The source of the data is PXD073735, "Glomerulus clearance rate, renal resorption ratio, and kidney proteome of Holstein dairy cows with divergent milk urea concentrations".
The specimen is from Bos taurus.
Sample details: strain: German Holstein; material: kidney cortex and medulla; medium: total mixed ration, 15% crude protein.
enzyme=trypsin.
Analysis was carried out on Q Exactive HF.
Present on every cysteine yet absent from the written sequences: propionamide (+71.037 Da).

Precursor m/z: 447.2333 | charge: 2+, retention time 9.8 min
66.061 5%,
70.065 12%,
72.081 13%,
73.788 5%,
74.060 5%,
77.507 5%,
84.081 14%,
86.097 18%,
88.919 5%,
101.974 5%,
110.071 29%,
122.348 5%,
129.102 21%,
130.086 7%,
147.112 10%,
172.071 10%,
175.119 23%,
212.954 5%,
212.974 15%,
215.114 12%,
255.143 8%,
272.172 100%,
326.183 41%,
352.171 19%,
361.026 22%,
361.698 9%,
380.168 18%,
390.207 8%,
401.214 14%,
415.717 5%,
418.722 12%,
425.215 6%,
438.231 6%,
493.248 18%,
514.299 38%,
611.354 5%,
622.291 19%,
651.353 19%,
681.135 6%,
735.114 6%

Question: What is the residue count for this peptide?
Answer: Number of residues: 9.

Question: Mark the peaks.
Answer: 175.119 -> y1; 272.172 -> y2; 401.214 -> y3; 514.299 -> y4; 651.353 -> y5; 326.183 -> y5^2+; 361.698 -> y6^2+; 390.207 -> y7^2+; 418.722 -> y8^2+; 172.071 -> b3; 380.168 -> b5; 493.248 -> b6; 622.291 -> b7; 255.143 -> y2-NH3; 352.171 -> a5; 438.231 -> parent-H2O^2+; 70.065 -> P immonium; 86.097 -> L/I immonium; 110.071 -> H immonium

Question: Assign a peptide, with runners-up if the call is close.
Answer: GGGAHIEPR
Assignment confidence: 0.99

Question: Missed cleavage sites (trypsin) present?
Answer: No, none.

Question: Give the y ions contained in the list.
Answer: y1, y2, y3, y4, y5, y6, y7 and y8.

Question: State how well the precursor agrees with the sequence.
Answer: The m/z should be 447.2330 in theory, so the error is +0.6 ppm.